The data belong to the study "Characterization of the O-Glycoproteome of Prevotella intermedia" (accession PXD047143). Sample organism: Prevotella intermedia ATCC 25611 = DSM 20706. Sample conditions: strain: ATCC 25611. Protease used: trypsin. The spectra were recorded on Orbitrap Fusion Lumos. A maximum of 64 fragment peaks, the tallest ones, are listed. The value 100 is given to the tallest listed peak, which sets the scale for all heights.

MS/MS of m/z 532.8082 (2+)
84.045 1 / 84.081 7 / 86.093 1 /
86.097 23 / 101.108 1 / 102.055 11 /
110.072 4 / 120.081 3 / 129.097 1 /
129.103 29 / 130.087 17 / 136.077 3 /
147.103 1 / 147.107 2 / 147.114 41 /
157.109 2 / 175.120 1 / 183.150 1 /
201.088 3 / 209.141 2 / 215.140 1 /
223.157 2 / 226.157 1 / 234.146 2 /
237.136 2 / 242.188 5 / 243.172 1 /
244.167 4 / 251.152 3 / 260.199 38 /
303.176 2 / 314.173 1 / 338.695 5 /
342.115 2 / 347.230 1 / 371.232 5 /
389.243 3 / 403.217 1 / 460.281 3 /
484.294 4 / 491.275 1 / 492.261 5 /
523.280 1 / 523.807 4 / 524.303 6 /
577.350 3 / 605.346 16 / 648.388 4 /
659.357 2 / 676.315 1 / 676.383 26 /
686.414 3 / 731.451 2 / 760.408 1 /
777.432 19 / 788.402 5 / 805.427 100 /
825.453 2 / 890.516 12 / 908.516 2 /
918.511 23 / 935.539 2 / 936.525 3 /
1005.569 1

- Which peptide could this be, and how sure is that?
  - RTAYLAELK (near certain)

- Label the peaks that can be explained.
  E-H2O immonium 84.045; K-NH3 immonium 84.081; L/I immonium 86.097; K immonium 101.108; E immonium 102.055; y1-H2O 129.103; y1-NH3 130.087; Y immonium 136.077; y1 147.114; internal AE 201.088; y2-H2O 242.188; y2-NH3 243.172; y2 260.199; b5++ 303.176; internal LAE 314.173; b6++ 338.695; y3-H2O 371.232; y3 389.243; b7++ 403.217; y4 460.281; b4 492.261; p-H2O++ 523.807; p-NH3++ 524.303; a5 577.350; b5 605.346; a6 648.388; b6-NH3 659.357; b6 676.383; a7 777.432; b7-NH3 788.402; b7 805.427; a8 890.516; y8 908.516; b8 918.511

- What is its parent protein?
  Uncharacterized protein (CUC04_01025, A0A2G9IEW5), residues 219 to 227 (other genes whose proteins hold it: 13).

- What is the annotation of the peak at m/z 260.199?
  Ion: y2. m/z: 260.199. Corresponds to the last 2 residues (LK), charge 1+.

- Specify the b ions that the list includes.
  b4, b5, b6, b7 and b8.

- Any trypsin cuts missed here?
  Cleavage was missed after R1, for a total of 1.